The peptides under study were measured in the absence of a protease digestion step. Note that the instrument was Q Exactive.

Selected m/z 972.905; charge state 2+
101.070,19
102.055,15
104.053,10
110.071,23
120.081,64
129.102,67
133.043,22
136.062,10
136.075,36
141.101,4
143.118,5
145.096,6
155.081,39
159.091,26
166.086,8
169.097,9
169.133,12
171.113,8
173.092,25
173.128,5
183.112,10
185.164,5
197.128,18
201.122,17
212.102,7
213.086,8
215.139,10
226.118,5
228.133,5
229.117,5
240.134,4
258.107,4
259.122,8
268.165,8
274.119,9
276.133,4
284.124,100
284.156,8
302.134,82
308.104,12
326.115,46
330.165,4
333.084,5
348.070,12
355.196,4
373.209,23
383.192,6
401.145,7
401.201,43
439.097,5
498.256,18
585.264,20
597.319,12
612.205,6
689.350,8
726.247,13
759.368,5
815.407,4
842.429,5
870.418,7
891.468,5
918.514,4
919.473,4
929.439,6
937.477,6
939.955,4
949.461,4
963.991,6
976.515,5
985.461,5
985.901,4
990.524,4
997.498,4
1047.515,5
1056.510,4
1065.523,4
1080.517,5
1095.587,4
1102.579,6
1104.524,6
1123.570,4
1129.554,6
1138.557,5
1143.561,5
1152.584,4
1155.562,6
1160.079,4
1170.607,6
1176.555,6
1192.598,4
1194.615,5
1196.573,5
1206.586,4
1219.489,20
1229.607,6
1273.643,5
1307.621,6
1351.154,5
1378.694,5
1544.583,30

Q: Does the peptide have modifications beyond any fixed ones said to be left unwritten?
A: Yes, report carbamidomethylation on C16.

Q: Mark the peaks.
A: 166.086: y1; 326.115: y2; 612.205: y5; 726.247: y6; 1544.583: y13; 173.092: b2; 302.134: b3; 401.201: b4; 498.256: b5; 597.319: b6; 985.461: b9; 308.104: y2-H2O; 155.081: b2-H2O; 284.124: b3-H2O; 383.192: b4-H2O; 145.096: a2; 373.209: a4; 169.133: int. VP-CO; 197.128: int. VP; 201.122: int. EV-CO; 229.117: int. EV; 274.119: int. SW; 330.165: int. TEV; 333.084: int. GDC[Carbamidomethyl]; 585.264: int. PVSWD; 102.055: immonium E; 120.081: immonium F; 133.043: immonium C(cam); 159.091: immonium W

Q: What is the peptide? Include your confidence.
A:
- ATEVPVSWDSFNNGDC[Carbamidomethyl]F (secure, 99%)